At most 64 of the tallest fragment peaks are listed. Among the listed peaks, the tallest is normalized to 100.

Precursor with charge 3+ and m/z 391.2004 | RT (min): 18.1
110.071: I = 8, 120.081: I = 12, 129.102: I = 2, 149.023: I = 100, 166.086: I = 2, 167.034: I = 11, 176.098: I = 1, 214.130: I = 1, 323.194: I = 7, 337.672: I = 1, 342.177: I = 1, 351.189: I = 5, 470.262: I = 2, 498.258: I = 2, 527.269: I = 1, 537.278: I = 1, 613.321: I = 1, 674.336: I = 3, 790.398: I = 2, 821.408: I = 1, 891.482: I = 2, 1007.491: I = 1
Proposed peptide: RGHFHRQSF
Est. probability: 99%
Chemical formula: C52H74N20O12
Precursor error: -0.1 ppm
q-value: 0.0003
Source protein: Paired immunoglobulin-like type 2 receptor alpha (PILRA, Q9UKJ1)
Taxon: Homo sapiens
Neutral mass: 1170.579 Da
Order not fixed by the main ion series: R1-G2, R6-S8
Fragment ions:
110.071: I = 8 <immonium H>, 120.081: I = 12 <immonium F>, 129.102: I = 2 <unknown>, 149.023: I = 100 <unknown>, 166.086: I = 2 <y1>, 167.034: I = 11 <unknown>, 176.098: I = 1 <b3++>, 214.130: I = 1 <b2>, 323.194: I = 7 <a3>, 337.672: I = 1 <y5++>, 342.177: I = 1 <unknown>, 351.189: I = 5 <b3>, 470.262: I = 2 <a4>, 498.258: I = 2 <b4>, 527.269: I = 1 <unknown>, 537.278: I = 1 <y4>, 613.321: I = 1 <unknown>, 674.336: I = 3 <y5>, 790.398: I = 2 <unknown>, 821.408: I = 1 <y6>, 891.482: I = 2 <unknown>, 1007.491: I = 1 <unknown>

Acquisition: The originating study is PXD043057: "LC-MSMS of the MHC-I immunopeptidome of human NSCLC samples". Sample species: Homo sapiens. Recorded for this sample: material: lung tumor tissue; clinical group: non-small cell lung carcinoma; extract: MHC class I immunoprecipitation (W6/32), eluted peptides. These peptides were analyzed without prior protease digestion. The instrument used was orbitrap.